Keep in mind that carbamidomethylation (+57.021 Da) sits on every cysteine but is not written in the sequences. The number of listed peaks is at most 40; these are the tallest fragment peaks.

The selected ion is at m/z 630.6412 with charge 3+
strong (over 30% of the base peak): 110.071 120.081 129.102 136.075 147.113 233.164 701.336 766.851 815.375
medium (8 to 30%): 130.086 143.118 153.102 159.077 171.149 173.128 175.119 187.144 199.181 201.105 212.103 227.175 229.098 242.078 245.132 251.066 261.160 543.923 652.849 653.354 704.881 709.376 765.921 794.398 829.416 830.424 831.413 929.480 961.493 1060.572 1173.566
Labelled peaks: imm F 120.081; y_1-H2O 129.102; y_1-NH3 130.086; imm Y 136.075; y_1 147.113; int(SA) 159.077; int(PM-CO) 201.105; int(PM) 229.098; a_2 233.164; b_2 261.160; y_14^3 543.923; y_12^2 701.336; y_13^2 766.851; y_14^2 815.375
Assignment: LFPMSALDGRETDFYK (fairly confident, 90%)
Mods: none
Formula: C86H128N20O26S
Precursor mass error: -0.6 ppm
Backbone bonds with an ion: 4 of 15
Residues the ladder does not order: L1-F2, S5-Y15

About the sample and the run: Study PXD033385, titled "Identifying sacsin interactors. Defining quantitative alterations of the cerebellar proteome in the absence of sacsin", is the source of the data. Species listed for the study: Homo sapiens and Mus musculus. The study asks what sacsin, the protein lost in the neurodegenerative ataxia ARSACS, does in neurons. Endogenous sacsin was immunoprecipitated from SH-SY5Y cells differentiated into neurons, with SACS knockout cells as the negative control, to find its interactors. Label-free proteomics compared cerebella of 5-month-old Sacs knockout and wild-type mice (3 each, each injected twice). Recorded for this sample: strain: C57BL/6; material: cerebellum; genotype: Sacs knockout; extract: whole tissue lysate (8 M urea); method: Orbitrap Exploris 480. Cleavage enzyme: trypsin. Peptides were fragmented with HCD.